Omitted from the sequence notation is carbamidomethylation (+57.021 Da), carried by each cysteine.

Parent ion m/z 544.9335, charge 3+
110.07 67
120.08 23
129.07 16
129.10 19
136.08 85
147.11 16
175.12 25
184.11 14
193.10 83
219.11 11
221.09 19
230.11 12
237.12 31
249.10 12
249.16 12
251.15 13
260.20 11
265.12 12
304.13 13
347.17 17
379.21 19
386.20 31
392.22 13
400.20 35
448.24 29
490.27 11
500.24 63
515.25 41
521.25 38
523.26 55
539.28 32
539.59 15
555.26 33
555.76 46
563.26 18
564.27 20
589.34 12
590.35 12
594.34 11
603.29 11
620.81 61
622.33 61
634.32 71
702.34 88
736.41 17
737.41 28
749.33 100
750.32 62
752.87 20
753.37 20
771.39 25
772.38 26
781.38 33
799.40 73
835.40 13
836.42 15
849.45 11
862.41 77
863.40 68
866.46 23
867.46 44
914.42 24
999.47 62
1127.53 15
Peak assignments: 175.12 y1 +R, 448.24 y3 +CL, 563.26 y4 +D, 749.33 y6 +DA, 862.41 y7 +L, 1127.53 y9 +QH, 564.27 y9++, 620.81 y10++ +L, 702.34 y11++ +Y, 752.87 y12++ +T, 781.38 y13++ +G, 521.25 y13+++, 129.07 b2 +AG, 230.11 b3 +T, 634.32 b6 +YLQ, 555.26 y9-H2O++, 555.76 y9-NH3++, 772.38 y13-H2O++, 753.37 b7-H2O, 866.46 b8-H2O, 237.12 internal TY-CO, 251.15 internal HL, 265.12 internal TY, 379.21 internal LQH, 110.07 imm(H), 136.08 imm(Y)
Likeliest peptide: AGTYLQHLDADCLR (0.99)
Modified residues: only the fixed ones
Precursor mass error: +3.7 ppm
Cleavages seen: 11 of 13
Measured neutral mass: 1631.779 Da
Order not shown by the fragments: D9-A10, C12-L13
Probable second peptide in the scan: HNTGLVVDPYFSGTK, 3+, precursor 545.61. Ions: 147.11 y1, 392.22 y4, 523.26 b5, 622.33 b6, 799.40 y7, 914.42 y8

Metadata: Proteins were cut into peptides with trypsin. Fragmentation: HCD; instrument: Orbitrap Fusion Lumos.